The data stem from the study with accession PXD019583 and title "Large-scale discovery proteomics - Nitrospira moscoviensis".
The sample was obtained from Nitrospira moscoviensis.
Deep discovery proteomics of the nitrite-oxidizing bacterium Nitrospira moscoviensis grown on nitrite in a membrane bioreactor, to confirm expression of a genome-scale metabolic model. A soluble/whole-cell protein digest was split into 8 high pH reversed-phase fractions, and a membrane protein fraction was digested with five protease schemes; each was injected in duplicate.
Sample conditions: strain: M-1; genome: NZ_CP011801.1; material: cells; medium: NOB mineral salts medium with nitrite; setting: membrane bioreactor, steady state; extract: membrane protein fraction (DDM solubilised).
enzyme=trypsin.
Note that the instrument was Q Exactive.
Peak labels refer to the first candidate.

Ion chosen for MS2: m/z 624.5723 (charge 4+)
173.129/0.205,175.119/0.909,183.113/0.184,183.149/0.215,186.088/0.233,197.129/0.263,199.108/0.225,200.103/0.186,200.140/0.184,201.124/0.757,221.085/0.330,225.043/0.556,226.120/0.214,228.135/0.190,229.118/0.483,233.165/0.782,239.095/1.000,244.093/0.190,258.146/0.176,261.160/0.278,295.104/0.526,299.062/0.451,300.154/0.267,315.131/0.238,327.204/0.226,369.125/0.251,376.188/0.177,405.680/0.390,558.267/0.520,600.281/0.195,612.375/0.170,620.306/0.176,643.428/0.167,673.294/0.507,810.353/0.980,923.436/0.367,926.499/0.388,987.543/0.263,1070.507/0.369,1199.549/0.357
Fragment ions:
- y1, 175.119
- y4, 558.267
- y5, 673.294
- y6, 810.353
- y6^2, 405.680
- y7, 923.436
- y8, 1070.507
- y9, 1199.549
- y9^2, 600.281
- b6, 612.375
- b9, 926.499
- internal SAV, 258.146
- internal AVE, 300.154
- internal AQD, 315.131
- internal VEF, 376.188
Likeliest peptide: IKAVEAAQDLSAVEFIHDYYGR
Certainty: 0.90
PTMs: none
Elemental formula: C113H171N29O35
Bonds covered: 9 of 21
Protein match: Mannosylglycerate hydrolase MGH1-like glycoside hydrolase domain-containing protein (NITMOv2_0996, A0A0K2G902)
Position in protein: 232-253
Species: Nitrospira moscoviensis